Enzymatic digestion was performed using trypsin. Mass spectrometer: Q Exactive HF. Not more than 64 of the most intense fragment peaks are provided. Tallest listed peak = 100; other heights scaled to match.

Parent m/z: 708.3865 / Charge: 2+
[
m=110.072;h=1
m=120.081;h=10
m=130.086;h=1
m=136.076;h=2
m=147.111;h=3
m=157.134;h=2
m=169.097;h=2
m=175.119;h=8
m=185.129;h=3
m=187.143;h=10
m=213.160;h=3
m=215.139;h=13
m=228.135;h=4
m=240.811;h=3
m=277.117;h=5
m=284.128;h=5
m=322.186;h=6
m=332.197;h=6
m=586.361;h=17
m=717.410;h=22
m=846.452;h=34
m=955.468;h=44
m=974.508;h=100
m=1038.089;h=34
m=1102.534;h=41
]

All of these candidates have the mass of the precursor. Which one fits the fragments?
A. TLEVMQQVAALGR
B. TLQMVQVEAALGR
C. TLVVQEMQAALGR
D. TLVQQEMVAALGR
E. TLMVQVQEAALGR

TLVQQEMVAALGR, choice D. The matched b and y ions number 3 for A, 2 for B, 2 for C, 6 for D and 2 for E.

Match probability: 0.99
Fragment assignments:
- 175.12: y1 +R
- 586.36: y6
- 717.41: y7 +M
- 846.45: y8 +E
- 974.51: y9 +Q
- 215.14: b2 +TL
- 187.14: a2
- 157.13: int. AL-CO
- 185.13: int. AL
- 213.16: int. LV
- 228.14: int. VQ